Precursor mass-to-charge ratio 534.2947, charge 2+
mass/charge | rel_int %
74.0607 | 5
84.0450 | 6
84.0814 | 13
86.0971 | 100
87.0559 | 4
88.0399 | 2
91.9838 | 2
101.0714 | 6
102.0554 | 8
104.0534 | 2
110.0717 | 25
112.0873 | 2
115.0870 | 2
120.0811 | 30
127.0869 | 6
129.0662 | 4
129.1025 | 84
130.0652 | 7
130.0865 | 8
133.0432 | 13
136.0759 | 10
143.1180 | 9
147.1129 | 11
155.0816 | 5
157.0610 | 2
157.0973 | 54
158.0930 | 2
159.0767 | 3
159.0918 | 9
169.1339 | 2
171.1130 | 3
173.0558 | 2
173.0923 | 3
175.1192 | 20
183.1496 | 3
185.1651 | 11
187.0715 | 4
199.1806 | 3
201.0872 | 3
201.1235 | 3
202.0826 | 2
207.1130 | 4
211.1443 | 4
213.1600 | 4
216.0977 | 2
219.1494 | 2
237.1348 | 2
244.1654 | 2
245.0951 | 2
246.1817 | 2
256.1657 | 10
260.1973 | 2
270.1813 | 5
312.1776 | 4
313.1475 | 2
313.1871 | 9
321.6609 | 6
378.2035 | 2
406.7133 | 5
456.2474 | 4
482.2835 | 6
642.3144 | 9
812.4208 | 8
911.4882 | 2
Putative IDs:
* [Carbamyl]-IVGLC[Carbamidomethyl]GLHR (high, 90%)
PTMs: carbamylation on the N-terminus and carbamidomethylation on C5
Calculated mass: 1066.5706 Da
Mass error: +4.0 ppm
Explained intensity: 65%
Bonds covered: 7 of 8
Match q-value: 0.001
Labelled peaks:
mz,ion
175.12,y1
312.18,y2
482.28,y4
642.31,y5
321.66,y5++
378.20,y6++
812.42,y7
406.71,y7++
911.49,y8
456.25,y8++
157.10,b1
256.17,b2
313.19,b3
158.09,y1-NH3
313.15,y5-NH3++
129.10,a1
143.12,GL-CO internal
171.11,GL internal
270.18,VGL internal
86.10,imm(L/I)
110.07,imm(H)
112.09,imm(R-NH3)
133.04,imm(C(cam))

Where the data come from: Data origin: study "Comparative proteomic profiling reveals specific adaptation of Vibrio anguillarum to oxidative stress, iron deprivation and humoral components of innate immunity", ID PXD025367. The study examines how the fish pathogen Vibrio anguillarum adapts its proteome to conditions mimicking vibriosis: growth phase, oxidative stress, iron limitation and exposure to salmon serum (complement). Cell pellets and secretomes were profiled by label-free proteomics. Protein cleavage by trypsin. MS2 spectra: HCD, acquired on Q Exactive.